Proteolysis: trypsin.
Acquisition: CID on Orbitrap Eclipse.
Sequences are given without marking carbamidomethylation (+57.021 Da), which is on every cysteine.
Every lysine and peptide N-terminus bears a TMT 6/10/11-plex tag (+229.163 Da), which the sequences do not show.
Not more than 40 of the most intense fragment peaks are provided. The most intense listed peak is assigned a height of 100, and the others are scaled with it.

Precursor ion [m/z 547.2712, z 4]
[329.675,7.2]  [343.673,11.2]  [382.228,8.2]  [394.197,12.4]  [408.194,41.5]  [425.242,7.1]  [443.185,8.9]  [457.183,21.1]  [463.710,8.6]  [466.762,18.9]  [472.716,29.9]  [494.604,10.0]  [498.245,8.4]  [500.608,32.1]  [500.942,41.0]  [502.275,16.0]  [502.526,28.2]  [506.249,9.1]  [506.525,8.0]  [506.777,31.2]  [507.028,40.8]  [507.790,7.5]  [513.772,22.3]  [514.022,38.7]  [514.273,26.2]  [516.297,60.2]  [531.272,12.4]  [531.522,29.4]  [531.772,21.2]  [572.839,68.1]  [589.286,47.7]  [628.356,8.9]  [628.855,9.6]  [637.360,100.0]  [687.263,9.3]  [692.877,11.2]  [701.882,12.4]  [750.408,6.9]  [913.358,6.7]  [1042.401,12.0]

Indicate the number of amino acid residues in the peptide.
Length: 15 residues.

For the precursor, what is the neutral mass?
2185.056 Da, from (m/z − 1.00728) × 4.

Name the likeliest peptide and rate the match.
EM(ox)T(ph)PEEIVNSRPFRR - 99%

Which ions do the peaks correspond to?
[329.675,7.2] [none]  [343.673,11.2] [none]  [382.228,8.2] [y9+++]  [394.197,12.4] [none]  [408.194,41.5] [none]  [425.242,7.1] [y10+++]  [443.185,8.9] [none]  [457.183,21.1] [none]  [463.710,8.6] [none]  [466.762,18.9] [y7++]  [472.716,29.9] [none]  [494.604,10.0] [none]  [498.245,8.4] [none]  [500.608,32.1] [y12+++]  [500.942,41.0] [y12+++ isotope]  [502.275,16.0] [none]  [502.526,28.2] [none]  [506.249,9.1] [b2]  [506.525,8.0] [none]  [506.777,31.2] [none]  [507.028,40.8] [none]  [507.790,7.5] [none]  [513.772,22.3] [none]  [514.022,38.7] [none]  [514.273,26.2] [none]  [516.297,60.2] [y8++]  [531.272,12.4] [prec-CH4SO++++]  [531.522,29.4] [prec-CH4SO++++ isotope]  [531.772,21.2] [prec-CH4SO++++ 2nd isotope]  [572.839,68.1] [y9++]  [589.286,47.7] [b3-H3PO4]  [628.356,8.9] [y10-H2O++]  [628.855,9.6] [y10-H2O++ isotope]  [637.360,100.0] [y10++]  [687.263,9.3] [b3]  [692.877,11.2] [y11-H2O++]  [701.882,12.4] [y11++]  [750.408,6.9] [y12++]  [913.358,6.7] [b5]  [1042.401,12.0] [b6]

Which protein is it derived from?
DNA/RNA-binding protein ALBA1 (ALBA1, Q8IAX8), residues 127 to 141.

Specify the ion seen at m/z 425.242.
The peak at m/z 425.242 comes from y10+++, that is, the last 10 residues (EIVNSRPFRR), charge 3+.